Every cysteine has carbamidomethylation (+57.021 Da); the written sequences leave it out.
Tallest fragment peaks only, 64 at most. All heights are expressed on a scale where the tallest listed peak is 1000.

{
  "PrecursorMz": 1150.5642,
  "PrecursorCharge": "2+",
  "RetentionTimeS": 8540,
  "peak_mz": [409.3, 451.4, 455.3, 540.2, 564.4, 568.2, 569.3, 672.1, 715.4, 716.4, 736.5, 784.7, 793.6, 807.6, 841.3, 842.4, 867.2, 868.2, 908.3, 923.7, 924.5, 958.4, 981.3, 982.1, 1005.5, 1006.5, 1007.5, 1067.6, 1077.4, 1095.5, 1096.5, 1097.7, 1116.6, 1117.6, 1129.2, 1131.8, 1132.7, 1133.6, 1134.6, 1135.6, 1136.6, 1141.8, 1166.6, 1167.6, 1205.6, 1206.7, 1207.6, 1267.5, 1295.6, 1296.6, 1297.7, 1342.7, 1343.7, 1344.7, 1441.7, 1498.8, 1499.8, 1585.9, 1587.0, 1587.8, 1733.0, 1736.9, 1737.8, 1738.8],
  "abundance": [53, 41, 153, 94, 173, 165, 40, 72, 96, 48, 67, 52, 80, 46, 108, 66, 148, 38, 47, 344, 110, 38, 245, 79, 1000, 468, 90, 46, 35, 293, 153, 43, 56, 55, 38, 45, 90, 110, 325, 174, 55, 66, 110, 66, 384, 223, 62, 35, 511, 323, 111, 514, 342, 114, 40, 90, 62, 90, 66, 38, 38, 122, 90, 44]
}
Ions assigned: 451.4 is y3, 455.3 is b4, 540.2 is a5, 564.4 is y4, 568.2 is b5, 569.3 is b5 isotope, 672.1 is y12²⁺, 715.4 is b6, 716.4 is b6 isotope, 736.5 is y6, 793.6 is y15²⁺, 807.6 is y7, 841.3 is b8-H2O, 867.2 is y16²⁺, 923.7 is y17²⁺, 958.4 is b9, 981.3 is y18²⁺, 1005.5 is y9, 1006.5 is y9 isotope, 1067.6 is a10, 1077.4 is b10-H2O, 1095.5 is b10, 1096.5 is b10 isotope, 1116.6 is y10-H2O, 1134.6 is y10, 1135.6 is y10 isotope, 1141.8 is prec-H2O²⁺, 1166.6 is b11, 1167.6 is b11 isotope, 1205.6 is y11, 1206.7 is y11 isotope, 1267.5 is a12, 1295.6 is b12, 1296.6 is b12 isotope, 1342.7 is y12, 1343.7 is y12 isotope, 1441.7 is y13, 1498.8 is y14, 1499.8 is y14 isotope, 1585.9 is y15, 1587.0 is y15 isotope, 1733.0 is y16, 1736.9 is b17, 1737.8 is b17 isotope
Likeliest peptide: (-17.03)-QIDDIFSGVHAEPTAGDIIYR (prob. 0.99)
Modifications: cyclisation to pyroglutamate on the N-terminus
Chemical formula: C103H154N26O34
Theoretical neutral mass: 2299.1121 Da
Error: +0.8 ppm
Cleavages seen: 14 of 20
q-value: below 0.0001
Neutral mass: 2299.114 Da

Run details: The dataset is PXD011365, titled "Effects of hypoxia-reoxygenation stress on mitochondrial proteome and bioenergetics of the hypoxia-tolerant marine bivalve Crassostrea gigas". Species: Magallana gigas. Enzyme: trypsin. For these spectra the fragmentation method was CID. Fragment masses are of low resolution, good to about 0.5 m/z.